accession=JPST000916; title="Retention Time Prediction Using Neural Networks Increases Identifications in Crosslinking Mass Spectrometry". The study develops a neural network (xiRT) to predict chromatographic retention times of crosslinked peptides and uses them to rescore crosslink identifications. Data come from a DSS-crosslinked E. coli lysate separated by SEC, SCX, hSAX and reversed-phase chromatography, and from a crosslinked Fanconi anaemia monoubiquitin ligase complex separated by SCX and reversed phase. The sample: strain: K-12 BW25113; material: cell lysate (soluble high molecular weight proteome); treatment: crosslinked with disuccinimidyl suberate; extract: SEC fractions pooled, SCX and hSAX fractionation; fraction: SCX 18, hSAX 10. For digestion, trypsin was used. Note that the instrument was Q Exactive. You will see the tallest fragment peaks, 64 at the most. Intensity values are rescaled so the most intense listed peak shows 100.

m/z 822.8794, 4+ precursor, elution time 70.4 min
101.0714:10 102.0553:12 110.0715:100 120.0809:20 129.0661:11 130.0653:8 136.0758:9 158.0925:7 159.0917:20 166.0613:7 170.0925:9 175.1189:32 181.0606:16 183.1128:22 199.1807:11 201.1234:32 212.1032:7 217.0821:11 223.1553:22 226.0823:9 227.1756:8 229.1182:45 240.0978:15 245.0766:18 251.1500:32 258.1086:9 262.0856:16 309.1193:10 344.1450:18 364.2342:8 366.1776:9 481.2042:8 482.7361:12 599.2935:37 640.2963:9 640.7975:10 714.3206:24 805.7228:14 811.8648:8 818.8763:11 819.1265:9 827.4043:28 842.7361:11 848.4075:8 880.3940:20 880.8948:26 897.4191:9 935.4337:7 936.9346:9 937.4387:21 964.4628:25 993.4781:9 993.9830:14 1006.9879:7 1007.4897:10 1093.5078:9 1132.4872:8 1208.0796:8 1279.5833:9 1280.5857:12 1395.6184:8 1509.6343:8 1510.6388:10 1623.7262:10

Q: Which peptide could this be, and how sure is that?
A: {"IDEQNM[+15.9949]QGGNSLLLHLDDWEHLDNYFR": 0.99}

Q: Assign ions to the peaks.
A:
175.12 → y1 +R
599.29 → y4 +NYF
714.32 → y5 +D
827.40 → y6 +L
964.46 → y7 +H
482.74 → y7²⁺
1093.51 → y8 +E
1279.58 → y9 +W
640.30 → y9²⁺
1509.63 → y11 +DD
811.86 → y12²⁺ +L
880.39 → y13²⁺ +H
936.93 → y14²⁺ +L
993.48 → y15²⁺ +L
229.12 → b2 +ID
158.09 → y1-NH3
201.12 → a2
199.18 → internal-LL-CO
217.08 → internal-DE-CO
223.16 → internal-LH-CO
227.18 → internal-LL
240.10 → internal-EQ-H2O
245.08 → internal-DE
251.15 → internal-LH
258.11 → internal-EQ
262.09 → internal-NM[+15.9949]
344.15 → internal-LDD
364.23 → internal-LLH
366.18 → internal-HLD
481.20 → internal-HLDD
101.07 → imm Q
102.06 → imm E
110.07 → imm H
120.08 → imm F
136.08 → imm Y
159.09 → imm W
640.80 → y9²⁺ 13C
880.89 → y13²⁺ 13C
993.98 → y15²⁺ 13C
1280.59 → y9 13C
1510.64 → y11 13C